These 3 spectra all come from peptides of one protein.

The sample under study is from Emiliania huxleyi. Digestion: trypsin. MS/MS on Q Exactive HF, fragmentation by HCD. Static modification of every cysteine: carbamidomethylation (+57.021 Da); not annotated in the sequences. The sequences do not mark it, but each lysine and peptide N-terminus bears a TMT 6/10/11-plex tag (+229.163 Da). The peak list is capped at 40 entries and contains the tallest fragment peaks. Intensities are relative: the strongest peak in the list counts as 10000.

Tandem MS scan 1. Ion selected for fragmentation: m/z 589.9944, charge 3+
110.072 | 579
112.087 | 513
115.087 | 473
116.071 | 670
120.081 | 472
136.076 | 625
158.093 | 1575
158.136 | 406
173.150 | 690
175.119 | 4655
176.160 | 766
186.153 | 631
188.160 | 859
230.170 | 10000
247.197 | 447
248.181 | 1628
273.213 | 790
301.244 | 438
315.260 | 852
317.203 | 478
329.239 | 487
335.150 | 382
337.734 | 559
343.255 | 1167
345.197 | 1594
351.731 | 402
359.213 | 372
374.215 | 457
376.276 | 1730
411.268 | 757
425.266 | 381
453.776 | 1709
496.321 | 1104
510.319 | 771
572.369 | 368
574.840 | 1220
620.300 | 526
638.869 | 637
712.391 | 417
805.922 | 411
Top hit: DKFGIEQTSER
Confidence in the match: very strong, 99%
Annotation: [(230.170, "intact tag"), (175.119, "y1+"), (453.776, "b4++"), (345.197, "b1+"), (158.093, "y1-NH3+"), (574.840, "b6++"), (510.319, "b5++"), (638.869, "b7++"), (620.300, "y5+"), (112.087, "imm. R-NH3"), (317.203, "a1+"), (120.081, "imm. F"), (712.391, "y10++"), (351.731, "b2++"), (425.266, "b3++")]

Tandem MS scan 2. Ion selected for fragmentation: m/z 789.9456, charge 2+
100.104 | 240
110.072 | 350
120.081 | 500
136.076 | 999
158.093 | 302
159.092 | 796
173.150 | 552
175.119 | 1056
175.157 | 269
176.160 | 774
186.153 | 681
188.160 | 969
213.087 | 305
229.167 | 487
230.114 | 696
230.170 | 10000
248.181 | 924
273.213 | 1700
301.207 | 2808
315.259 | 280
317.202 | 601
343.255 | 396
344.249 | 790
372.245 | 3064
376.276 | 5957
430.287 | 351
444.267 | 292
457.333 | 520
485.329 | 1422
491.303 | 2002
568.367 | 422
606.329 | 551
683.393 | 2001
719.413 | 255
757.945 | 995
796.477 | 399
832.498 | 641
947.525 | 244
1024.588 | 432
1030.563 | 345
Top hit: AALM(+15.99)DIIDDK
Confidence in the match: very strong, 99%
Annotation: [(230.170, "intact tag"), (376.276, "y1+"), (372.245, "b2+"), (301.207, "b1+"), (491.303, "y2+"), (683.393, "b5-CH4SO+"), (273.213, "a1+"), (485.329, "b3+"), (757.945, "parent-CH4SO++"), (344.249, "a2+"), (832.498, "y5+"), (606.329, "y3+"), (457.333, "a3+"), (1024.588, "b8-CH4SO+"), (568.367, "b4-CH4SO+"), (796.477, "b6-CH4SO+"), (1030.563, "y7-CH4SO+"), (719.413, "y4+"), (947.525, "y6+")]

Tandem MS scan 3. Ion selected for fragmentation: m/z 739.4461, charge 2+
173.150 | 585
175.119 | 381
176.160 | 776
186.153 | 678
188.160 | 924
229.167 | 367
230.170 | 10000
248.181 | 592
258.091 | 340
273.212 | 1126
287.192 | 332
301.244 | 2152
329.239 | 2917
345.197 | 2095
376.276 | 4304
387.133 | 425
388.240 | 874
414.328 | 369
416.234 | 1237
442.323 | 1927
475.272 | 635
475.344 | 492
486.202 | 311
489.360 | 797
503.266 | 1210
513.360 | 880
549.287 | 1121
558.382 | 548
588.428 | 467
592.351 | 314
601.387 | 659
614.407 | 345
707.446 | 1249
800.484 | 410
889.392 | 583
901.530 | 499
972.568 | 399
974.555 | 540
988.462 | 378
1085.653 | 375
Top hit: VLATGGGAM(+15.99)VK
Confidence in the match: very strong, 99%
Annotation: [(230.170, "intact tag"), (376.276, "y1+"), (329.239, "b1+"), (301.244, "a1+"), (442.323, "b2+"), (707.446, "parent-CH4SO++"), (513.360, "b3+"), (558.382, "y3-CH4SO+"), (901.530, "y8-CH4SO+"), (475.344, "y2+"), (800.484, "y7-CH4SO+"), (972.568, "y9-CH4SO+"), (1085.653, "y10-CH4SO+"), (414.328, "a2+"), (614.407, "b4+")]
Probable second peptide in the scan: DASPCEVIK (2+), giving b2+ 416.234, y2+ 489.360, b3+ 503.266, y3+ 588.428, b6+ 889.392, y6+ 974.555, b7+ 988.462

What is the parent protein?
Succinate-semialdehyde dehydrogenase [NAD(P)] (EMIHUDRAFT_432606, R1DVE7).

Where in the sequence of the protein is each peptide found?
AALMDIIDDK (105-114), VLATGGGAMVK (218-228), DKFGIEQTSER (490-500).

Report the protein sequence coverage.
32 of 509 residues (6%).